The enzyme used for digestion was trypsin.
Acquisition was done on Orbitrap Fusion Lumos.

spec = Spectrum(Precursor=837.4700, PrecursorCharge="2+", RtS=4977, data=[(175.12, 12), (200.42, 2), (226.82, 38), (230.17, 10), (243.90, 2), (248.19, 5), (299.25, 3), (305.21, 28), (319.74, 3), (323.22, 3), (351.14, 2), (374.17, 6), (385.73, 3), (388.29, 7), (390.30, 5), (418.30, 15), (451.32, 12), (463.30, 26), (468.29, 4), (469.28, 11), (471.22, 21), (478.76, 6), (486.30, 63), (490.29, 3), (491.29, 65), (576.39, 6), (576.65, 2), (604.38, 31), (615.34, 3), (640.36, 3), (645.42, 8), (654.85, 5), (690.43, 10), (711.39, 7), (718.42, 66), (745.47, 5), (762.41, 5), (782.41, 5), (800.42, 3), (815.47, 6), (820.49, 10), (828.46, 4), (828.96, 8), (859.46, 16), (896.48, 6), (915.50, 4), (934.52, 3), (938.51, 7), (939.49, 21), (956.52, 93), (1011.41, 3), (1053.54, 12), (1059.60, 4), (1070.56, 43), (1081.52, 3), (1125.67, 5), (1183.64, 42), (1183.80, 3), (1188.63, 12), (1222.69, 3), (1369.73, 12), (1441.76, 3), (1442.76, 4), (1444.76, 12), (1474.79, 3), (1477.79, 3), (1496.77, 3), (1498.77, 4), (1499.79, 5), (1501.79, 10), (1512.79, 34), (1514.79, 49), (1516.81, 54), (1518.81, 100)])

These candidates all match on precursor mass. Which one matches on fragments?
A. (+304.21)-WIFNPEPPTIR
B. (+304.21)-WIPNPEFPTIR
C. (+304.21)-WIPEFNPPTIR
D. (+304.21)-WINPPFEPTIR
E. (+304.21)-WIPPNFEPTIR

D; (+304.21)-WINPPFEPTIR. Counting the matched b and y ions gives 7 for A, 10 for B, 7 for C, 15 for D and 10 for E.

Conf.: almost certain, 99%
Peak assignments:
* 175.12 = y1
* 305.21 = tag ion
* 374.17 = internal PFE
* 463.30 = a1
* 468.29 = y4-H2O
* 469.28 = y4-NH3
* 471.22 = internal PPFE
* 478.76 = y8(2+)
* 486.30 = y4
* 491.29 = b1
* 576.39 = a2
* 604.38 = b2
* 615.34 = y5
* 690.43 = a3
* 718.42 = b3
* 762.41 = y6
* 815.47 = b4
* 828.46 = parent-H2O(2+)
* 828.96 = parent-NH3(2+)
* 859.46 = y7
* 938.51 = y8-H2O
* 939.49 = y8-NH3
* 956.52 = y8
* 1053.54 = y9-NH3
* 1059.60 = b6
* 1070.56 = y9
* 1183.64 = y10
* 1188.63 = b7